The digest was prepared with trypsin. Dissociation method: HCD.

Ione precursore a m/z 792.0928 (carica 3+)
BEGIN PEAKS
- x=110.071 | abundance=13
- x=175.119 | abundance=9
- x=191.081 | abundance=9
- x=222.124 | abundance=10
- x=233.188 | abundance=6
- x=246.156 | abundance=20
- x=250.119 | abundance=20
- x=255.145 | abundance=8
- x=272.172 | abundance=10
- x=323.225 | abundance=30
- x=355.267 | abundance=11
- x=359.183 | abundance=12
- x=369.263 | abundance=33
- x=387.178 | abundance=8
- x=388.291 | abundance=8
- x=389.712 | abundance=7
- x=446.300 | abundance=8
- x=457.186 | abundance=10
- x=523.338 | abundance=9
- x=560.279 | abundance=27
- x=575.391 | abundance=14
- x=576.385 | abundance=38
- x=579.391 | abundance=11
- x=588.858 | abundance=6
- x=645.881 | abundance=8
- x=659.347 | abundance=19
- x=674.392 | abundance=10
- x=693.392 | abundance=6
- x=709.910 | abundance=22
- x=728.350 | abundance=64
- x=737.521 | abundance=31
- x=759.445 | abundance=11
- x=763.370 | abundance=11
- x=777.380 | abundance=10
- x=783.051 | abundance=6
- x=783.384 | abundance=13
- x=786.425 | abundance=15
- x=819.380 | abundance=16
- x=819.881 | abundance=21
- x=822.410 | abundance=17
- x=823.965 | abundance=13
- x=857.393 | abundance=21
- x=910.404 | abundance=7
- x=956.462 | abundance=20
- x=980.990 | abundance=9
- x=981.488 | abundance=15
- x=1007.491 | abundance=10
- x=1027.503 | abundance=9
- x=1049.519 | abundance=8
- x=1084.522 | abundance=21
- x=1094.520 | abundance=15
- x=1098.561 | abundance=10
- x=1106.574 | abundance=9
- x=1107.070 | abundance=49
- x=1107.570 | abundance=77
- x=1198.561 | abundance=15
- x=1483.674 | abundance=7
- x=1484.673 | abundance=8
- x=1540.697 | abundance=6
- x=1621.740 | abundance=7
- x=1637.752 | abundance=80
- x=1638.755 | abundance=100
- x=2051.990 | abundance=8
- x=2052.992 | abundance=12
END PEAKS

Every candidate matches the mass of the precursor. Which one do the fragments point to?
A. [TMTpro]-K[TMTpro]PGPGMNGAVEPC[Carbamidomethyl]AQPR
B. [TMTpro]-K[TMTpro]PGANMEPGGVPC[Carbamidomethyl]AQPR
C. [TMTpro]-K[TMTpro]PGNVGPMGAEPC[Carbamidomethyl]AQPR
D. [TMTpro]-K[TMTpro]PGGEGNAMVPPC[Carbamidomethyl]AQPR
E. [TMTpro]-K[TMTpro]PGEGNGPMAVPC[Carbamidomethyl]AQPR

(A)
Compare the matched b and y ions: 22 for A, 11 for B, 13 for C, 11 for D and 11 for E.

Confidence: 99%
Peak identities: 175.119 [y1+], 272.172 [y2+], 728.350 [y6+], 857.393 [y7+], 956.462 [y8+], 1027.503 [y9+], 1084.522 [y10+], 1198.561 [y11+], 1483.674 [y14+], 1540.697 [y15+], 1637.752 [y16+], 819.380 [y16++], 737.521 [b1+], 369.263 [b1++], 446.300 [b3++], 523.338 [b5++], 588.858 [b6++], 645.881 [b7++], 674.392 [b8++], 709.910 [b9++], 759.445 [b10++], 823.965 [b11++], 255.145 [y2-NH3+], 786.425 [precursor-NH3+++], 457.186 [int PC[Carbamidomethyl]AQ], 819.881 [y16++ M+1], 1484.673 [y14+ M+1], 1638.755 [y16+ M+1]